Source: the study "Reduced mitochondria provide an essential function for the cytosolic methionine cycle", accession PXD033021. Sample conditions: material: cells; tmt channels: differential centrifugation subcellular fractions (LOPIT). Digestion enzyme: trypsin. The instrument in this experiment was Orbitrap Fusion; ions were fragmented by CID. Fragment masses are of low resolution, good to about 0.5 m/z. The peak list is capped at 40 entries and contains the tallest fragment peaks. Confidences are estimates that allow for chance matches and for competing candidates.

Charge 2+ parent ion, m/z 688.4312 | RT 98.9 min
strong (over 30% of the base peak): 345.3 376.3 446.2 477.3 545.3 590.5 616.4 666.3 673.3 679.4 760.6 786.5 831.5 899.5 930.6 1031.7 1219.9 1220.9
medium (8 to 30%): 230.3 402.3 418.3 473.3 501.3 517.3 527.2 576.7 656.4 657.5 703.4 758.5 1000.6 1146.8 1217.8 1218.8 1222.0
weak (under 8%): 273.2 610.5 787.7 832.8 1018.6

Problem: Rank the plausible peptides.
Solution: [+229.1629]-DTVAGLITK[+229.1629], 99%

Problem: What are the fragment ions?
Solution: 376.3 is y_1, 477.3 is y_2, 590.5 is y_3, 703.4 is y_4, 760.6 is y_5, 831.5 is y_6, 930.6 is y_7, 1031.7 is y_8, 345.3 is b_1, 446.2 is b_2, 545.3 is b_3, 616.4 is b_4, 673.3 is b_5, 786.5 is b_6, 899.5 is b_7, 1000.6 is b_8, 527.2 is b_3-H2O, 418.3 is a_2, 517.3 is a_3, 758.5 is a_6, 679.4 is parent-H2O^2

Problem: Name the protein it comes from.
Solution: Uncharacterized protein (PAPYR_9879, A0ABQ8UB17), residues 739 to 747.